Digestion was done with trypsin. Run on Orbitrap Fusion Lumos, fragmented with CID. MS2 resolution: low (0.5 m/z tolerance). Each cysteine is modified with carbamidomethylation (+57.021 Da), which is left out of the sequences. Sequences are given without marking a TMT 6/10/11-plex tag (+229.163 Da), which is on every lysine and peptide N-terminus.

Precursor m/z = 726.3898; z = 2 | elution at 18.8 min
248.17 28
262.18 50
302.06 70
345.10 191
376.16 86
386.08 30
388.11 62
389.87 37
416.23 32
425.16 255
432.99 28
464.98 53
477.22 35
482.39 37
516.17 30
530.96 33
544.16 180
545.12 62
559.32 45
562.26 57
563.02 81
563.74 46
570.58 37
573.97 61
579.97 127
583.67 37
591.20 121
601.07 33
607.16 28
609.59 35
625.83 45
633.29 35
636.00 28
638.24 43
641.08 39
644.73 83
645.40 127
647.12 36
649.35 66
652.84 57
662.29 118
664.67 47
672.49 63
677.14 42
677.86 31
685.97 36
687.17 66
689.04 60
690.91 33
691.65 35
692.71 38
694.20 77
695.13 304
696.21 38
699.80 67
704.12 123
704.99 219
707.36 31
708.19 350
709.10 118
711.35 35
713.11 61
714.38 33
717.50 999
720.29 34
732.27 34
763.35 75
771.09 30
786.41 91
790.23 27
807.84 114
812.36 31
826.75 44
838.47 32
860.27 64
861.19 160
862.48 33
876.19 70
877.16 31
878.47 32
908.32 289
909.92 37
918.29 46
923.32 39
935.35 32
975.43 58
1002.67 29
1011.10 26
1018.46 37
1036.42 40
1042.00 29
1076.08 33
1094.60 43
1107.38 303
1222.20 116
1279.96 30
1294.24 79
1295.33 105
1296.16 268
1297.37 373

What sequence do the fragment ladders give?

A precursor at m/z 726.3898 with charge 2+ means a neutral mass of 1450.765 Da.

The y-ion series, read from the C-terminus, with a start of 19.018 (water plus a proton):
y1 376.16: +357.14 = K(+229.16)
y2 477.22: +101.06 = T
y3 591.20: +113.98 = N
y4 720.29: +129.09 = E
y6 908.32: +188.03 = maybe G + M, or S + T; order not shown
y7 1036.42: +128.10 = Q
y8 1107.38: +70.96 = A
Delta mass, final y ion to intact peptide (MH+): 344.39 = D with the terminal +229.16

b series (read from the N-terminus; start 1.007, a proton):
b1 345.10: +344.09 = D with the terminal +229.16
b2 416.23: +71.13 = A
b3 544.16: +127.93 = Q
b4 645.40: +101.24 = T
b5 732.27: +86.87 = S
b6 861.19: +128.92 = E
b7 975.43: +114.24 = N
Remainder from the last b ion to MH+ minus water: 458.33 = maybe K(+229.16) + T; order not shown

Assigned peptide DAQTSENTK, theoretical mass 1450.767 Da.

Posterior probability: 99%
Annotated peaks:
| m/z | ion |
|---|---|
| 345.10 | b1 |
| 376.16 | y1 |
| 388.11 | a2 |
| 416.23 | b2 |
| 477.22 | y2 |
| 516.17 | a3 |
| 544.16 | b3 |
| 545.12 | b3 isotope |
| 591.20 | y3 |
| 645.40 | b4 |
| 717.50 | precursor-H2O 2+ |
| 720.29 | y4 |
| 732.27 | b5 |
| 861.19 | b6 |
| 908.32 | y6 |
| 975.43 | b7 |
| 1018.46 | y7-H2O |
| 1036.42 | y7 |
| 1107.38 | y8 |